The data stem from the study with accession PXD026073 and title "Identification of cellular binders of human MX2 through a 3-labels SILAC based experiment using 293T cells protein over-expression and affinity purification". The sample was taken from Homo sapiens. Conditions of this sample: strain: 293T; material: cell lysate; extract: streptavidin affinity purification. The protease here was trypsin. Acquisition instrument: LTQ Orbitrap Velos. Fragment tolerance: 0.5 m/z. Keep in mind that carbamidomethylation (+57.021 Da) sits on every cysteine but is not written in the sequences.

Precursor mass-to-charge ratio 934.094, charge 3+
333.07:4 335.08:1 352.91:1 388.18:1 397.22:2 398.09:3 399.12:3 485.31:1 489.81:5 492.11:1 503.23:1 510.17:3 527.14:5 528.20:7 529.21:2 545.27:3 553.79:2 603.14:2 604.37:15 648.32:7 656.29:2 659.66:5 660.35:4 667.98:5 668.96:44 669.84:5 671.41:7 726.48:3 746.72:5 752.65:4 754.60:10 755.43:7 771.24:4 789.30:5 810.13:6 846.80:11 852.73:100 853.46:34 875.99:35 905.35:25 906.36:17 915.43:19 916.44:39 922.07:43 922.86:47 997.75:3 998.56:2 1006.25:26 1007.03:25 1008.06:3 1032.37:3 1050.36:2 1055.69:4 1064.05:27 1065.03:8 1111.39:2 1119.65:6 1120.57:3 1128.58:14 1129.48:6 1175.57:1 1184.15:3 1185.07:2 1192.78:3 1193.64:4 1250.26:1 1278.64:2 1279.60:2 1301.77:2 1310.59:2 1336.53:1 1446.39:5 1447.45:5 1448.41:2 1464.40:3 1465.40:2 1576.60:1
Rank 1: EDGNEEDK[+4.0251]ENQGDETQGQQPPQR[+6.0201]R[+6.0201] - 99%
Modifications: a SILAC label on K8, a heavy SILAC label on R23 and a heavy SILAC label on R24; Elemental formula: C96[13C]12H166[2H]4N38O49; Calculated mass: 2799.2632 Da; Explained intensity: 48%; Backbone bonds with an ion: 11 of 23; Organism: Homo sapiens; Measured neutral mass: 2799.260 Da; Residues the ladder does not order: E1-D2, G3-E5, K8-E9, N10-Q11, G17-R24
Peak labels: b4-H2O at 398.09, y8(2+) at 489.81, b5-H2O at 527.14, b5-NH3 at 528.20, b5-NH3 13C at 529.21, b5 at 545.27, y9(2+) at 553.79, y10(2+) at 604.37, y5-NH3 at 648.32, b6-H2O at 656.29, y11(2+) at 668.96, y12(2+) at 726.48, y13(2+) at 754.60, b7-H2O at 771.24, b7 at 789.30, y22-H2O(3+) at 846.80, y22(3+) at 852.73, y15(2+) at 875.99, y17(2+) at 1006.25, b9-H2O at 1032.37, y18(2+) at 1064.05, y19-H2O(2+) at 1119.65, y19(2+) at 1128.58, y20-H2O(2+) at 1184.15, y22(2+) at 1278.64, b13 at 1464.40, b13 13C at 1465.40